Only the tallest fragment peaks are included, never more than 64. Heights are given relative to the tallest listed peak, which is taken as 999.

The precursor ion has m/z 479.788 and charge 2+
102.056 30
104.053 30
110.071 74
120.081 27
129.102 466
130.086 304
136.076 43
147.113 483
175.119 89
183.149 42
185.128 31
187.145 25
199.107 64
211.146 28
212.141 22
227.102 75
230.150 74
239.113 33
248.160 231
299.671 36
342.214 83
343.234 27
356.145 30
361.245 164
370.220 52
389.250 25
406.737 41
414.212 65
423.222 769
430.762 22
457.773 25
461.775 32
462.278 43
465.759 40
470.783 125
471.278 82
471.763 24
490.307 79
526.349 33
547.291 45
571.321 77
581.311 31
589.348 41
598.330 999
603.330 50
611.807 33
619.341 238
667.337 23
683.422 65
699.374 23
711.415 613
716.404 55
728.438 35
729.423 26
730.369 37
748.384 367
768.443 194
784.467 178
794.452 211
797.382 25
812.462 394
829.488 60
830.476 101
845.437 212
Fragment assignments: 147.113 [y1] | 248.160 [y2] | 361.245 [y3] | 370.220 [b4] | 598.330 [b6] | 299.671 [b6(2+)] | 711.415 [b7] | 812.462 [b8] | 406.737 [b8(2+)] | 129.102 [y1-H2O] | 130.086 [y1-NH3] | 230.150 [y2-H2O] | 343.234 [y3-H2O] | 794.452 [b8-H2O] | 683.422 [a7] | 784.467 [a8] | 470.783 [parent-H2O(2+)] | 471.278 [parent-NH3(2+)]
Putative IDs:
* GGVRLDLTK - 0.99
Monoisotopic mass: 957.5607 Da
Share of listed intensity explained: 56%
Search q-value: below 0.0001
Source protein: Phosphoribosylformylglycinamidine synthase subunit PurL (purL, B2UP02)
Measured neutral mass: 957.561 Da
Order not fixed by the main ion series: G1-R4, L5-D6

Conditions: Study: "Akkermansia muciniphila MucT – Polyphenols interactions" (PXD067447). Biological source: Akkermansia muciniphila ATCC BAA-835. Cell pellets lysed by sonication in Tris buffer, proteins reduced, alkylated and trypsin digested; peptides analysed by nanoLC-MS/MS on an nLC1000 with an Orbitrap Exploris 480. The proteins were cleaved with trypsin. Measured on Orbitrap Exploris 480 (HCD).